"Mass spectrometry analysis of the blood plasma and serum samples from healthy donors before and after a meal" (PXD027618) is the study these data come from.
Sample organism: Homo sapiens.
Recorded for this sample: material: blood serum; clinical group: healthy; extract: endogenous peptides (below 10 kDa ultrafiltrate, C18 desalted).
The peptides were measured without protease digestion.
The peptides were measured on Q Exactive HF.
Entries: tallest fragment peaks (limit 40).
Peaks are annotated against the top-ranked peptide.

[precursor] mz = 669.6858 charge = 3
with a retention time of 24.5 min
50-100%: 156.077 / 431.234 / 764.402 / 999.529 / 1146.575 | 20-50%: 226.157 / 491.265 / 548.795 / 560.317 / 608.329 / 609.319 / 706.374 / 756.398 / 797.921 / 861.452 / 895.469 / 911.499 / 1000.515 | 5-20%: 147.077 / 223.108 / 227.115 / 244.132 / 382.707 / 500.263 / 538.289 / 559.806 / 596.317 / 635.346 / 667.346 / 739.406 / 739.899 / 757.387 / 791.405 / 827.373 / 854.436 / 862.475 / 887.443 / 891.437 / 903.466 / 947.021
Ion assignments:
431.234  y9^2
764.402  y8
156.077  y1
999.529  b10
1146.575  b11
861.452  y9
756.398  b8
491.265  b10-H2O^2
706.374  b14^2
244.132  b3
500.263  b10^2
382.707  y8^2
227.115  y2
667.346  y7
596.317  y6
Suggested sequence: SGVIARGDKDFPPAAAQVAH [0.90]
Mods: none
Precursor error: +1.1 ppm
Protein: Death-associated protein 1 (DAP, P51397)
Protein positions: 60-79
Protein's organism: Homo sapiens
Order not shown by the fragments: S1-V3, I4-D8, K9-D10, A15-V18